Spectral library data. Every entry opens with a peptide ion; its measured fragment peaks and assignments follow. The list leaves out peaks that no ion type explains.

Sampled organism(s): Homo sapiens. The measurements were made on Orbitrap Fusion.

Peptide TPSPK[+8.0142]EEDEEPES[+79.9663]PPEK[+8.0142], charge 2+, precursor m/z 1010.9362
m/z=137.117, height=18, ion=y1-H2O+
m/z=171.113, height=14, ion=a2+
m/z=199.108, height=14, ion=b2+
m/z=234.171, height=17, ion=internal PK[+8.0142]
m/z=381.225, height=19, ion=y3+
m/z=460.266, height=13, ion=y4-H2O+
m/z=478.280, height=100, ion=y4+
m/z=547.298, height=15, ion=y5-H3PO4+
m/z=773.396, height=26, ion=y7-H3PO4+
m/z=819.386, height=24, ion=y14-H3PO4++
m/z=819.887, height=26, ion=y14-H3PO4++ 13C
m/z=862.899, height=17, ion=y15-H3PO4++
m/z=863.406, height=21, ion=y15-H3PO4++ 13C
m/z=871.387, height=16, ion=y7+
m/z=961.956, height=72, ion=parent-H3PO4++
m/z=962.457, height=99, ion=parent-H3PO4++ 13C
m/z=1150.510, height=27, ion=b10+
m/z=1275.557, height=11, ion=y11-H3PO4+
m/z=1404.601, height=9, ion=y12-H3PO4+
m/z=1445.639, height=11, ion=b13-H3PO4+
Assignment confidence: 99%

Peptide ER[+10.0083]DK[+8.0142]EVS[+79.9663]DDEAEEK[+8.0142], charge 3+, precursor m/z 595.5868
m/z=137.116, height=29, ion=y1-H2O+
m/z=155.126, height=27, ion=y1+
m/z=266.158, height=33, ion=y2-H2O+
m/z=284.169, height=31, ion=y2+
m/z=329.666, height=18, ion=b5-H2O++
m/z=338.672, height=8, ion=b5++
m/z=388.205, height=10, ion=b6++
m/z=480.230, height=15, ion=b8-H3PO4++
m/z=484.249, height=12, ion=y4+
m/z=537.743, height=15, ion=b9-H3PO4++
m/z=547.295, height=16, ion=b4+
m/z=562.926, height=100, ion=parent-H3PO4+++
m/z=589.913, height=7, ion=parent-NH3+++
m/z=602.265, height=11, ion=b10-H3PO4++
m/z=613.291, height=13, ion=y5+
m/z=637.784, height=13, ion=b11-H3PO4++
m/z=658.324, height=8, ion=b5-H2O+
m/z=676.337, height=20, ion=b5+
m/z=702.306, height=17, ion=b12-H3PO4++
m/z=728.320, height=14, ion=y6+
m/z=766.826, height=6, ion=b13-H3PO4++
m/z=843.344, height=7, ion=y7+
m/z=912.367, height=19, ion=y8-H3PO4+
Assignment confidence: 99%

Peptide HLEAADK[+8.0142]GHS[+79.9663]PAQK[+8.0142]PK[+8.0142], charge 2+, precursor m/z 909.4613
m/z=137.117, height=15, ion=y1-H2O+
m/z=223.156, height=29, ion=a2+
m/z=234.170, height=11, ion=y2-H2O+
m/z=251.151, height=48, ion=b2+
m/z=252.182, height=19, ion=y2+
m/z=362.183, height=17, ion=b3-H2O+
m/z=380.196, height=11, ion=b3+
m/z=388.292, height=10, ion=y3+
m/z=433.270, height=7, ion=internal PAQK[+8.0142]
m/z=451.234, height=7, ion=b4+
m/z=637.298, height=13, ion=b6+
m/z=684.444, height=22, ion=y6+
m/z=734.898, height=27, ion=b14-H3PO4++
m/z=783.880, height=10, ion=b14++
m/z=860.479, height=100, ion=parent-H3PO4++
m/z=947.547, height=12, ion=y9-H3PO4+
m/z=1036.516, height=18, ion=b10-H3PO4+
Assignment confidence: 99%